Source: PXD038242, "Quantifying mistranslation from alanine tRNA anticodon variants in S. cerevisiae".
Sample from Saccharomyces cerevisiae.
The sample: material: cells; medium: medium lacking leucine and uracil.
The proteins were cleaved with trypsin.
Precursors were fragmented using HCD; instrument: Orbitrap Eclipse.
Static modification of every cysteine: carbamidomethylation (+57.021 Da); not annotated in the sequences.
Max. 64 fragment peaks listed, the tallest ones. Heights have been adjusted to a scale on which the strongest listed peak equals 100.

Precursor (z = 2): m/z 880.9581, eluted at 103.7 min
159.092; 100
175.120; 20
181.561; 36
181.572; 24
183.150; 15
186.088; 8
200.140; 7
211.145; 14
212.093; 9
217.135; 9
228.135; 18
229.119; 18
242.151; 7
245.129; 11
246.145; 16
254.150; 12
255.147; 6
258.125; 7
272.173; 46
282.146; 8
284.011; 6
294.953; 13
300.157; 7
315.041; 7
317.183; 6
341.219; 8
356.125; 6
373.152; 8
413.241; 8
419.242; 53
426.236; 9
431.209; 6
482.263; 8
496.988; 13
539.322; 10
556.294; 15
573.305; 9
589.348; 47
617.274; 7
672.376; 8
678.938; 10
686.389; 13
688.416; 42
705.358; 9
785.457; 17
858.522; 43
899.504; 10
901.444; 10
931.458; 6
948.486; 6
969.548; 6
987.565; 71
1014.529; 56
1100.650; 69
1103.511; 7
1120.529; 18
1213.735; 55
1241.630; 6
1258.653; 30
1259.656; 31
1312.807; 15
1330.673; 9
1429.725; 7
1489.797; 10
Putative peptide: LPISQFVNDPFWANI (confidence 99%)
Mods: none
Molecular formula: C85H121N19O22
Theoretical neutral mass: 1759.8934 Da
Precursor error: +4.7 ppm
Backbone bonds with an ion: 9 of 14
Taxon: Saccharomyces cerevisiae
Ion assignments:
ion	m/z
imm(W)	159.092
a2	183.150
b2	211.145
y2-H2O	228.135
y2-NH3	229.119
y2	246.145
y3-NH3	300.157
y3	317.183
PISQ internal	426.236
PFW internal	431.209
b5	539.322
PISQF internal	573.305
PISQFV internal	672.376
b6	686.389
b7	785.457
b8	899.504
b9	1014.529
b11-NH3	1241.630
b11	1258.653
b11 isotope	1259.656